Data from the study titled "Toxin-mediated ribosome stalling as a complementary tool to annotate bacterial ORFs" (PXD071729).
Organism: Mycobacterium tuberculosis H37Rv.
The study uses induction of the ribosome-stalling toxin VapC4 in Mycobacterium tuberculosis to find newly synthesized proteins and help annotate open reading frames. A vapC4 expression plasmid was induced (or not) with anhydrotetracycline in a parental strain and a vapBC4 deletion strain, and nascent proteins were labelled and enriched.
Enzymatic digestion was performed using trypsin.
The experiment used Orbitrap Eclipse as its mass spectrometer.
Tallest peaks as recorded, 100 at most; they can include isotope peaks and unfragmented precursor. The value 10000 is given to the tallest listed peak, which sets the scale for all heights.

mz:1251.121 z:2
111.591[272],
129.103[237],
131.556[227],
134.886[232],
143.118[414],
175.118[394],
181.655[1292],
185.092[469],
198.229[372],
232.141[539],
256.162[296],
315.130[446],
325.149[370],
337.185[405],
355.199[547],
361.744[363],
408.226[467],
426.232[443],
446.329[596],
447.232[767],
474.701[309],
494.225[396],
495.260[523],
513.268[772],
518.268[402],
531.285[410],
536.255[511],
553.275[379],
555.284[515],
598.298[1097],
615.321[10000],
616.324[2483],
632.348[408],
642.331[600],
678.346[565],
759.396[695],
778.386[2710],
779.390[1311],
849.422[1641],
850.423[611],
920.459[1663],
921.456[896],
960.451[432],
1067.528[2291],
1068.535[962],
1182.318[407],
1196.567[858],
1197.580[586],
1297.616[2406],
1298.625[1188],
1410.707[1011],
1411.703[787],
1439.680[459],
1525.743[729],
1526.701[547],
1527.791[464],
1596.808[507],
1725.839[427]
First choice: GLTTASFVQADITEFAAYPAGSAGR
Assignment confidence: 0.99
Other candidates: -
Bond coverage: 14 of 24
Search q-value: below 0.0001
From protein: 2-heptyl-1-hydroxyquinolin-4(1H)-one methyltransferase (Rv3699, O69667)
Location: 88-112
Organism: Mycobacterium tuberculosis
Order not shown by the fragments: G1-F7, V8-A10, G21-A23
Annotated peaks: 175.118 is y1 | 232.141 is y2 | 447.232 is y5 | 518.268 is y6 | 615.321 is y7 | 778.386 is y8 | 849.422 is y9 | 920.459 is y10 | 1067.528 is y11 | 1196.567 is y12 | 1297.616 is y13 | 1410.707 is y14 | 1525.743 is y15 | 678.346 is b7 | 598.298 is y7-NH3 | 355.199 is b4-H2O | 426.232 is b5-H2O | 513.268 is b6-H2O | 759.396 is b8-H2O | 143.118 is a2 | 315.130 is internal-QAD | 616.324 is y7 13C | 779.390 is y8 13C | 850.423 is y9 13C | 921.456 is y10 13C | 1068.535 is y11 13C | 1197.580 is y12 13C | 1298.625 is y13 13C | 1411.703 is y14 13C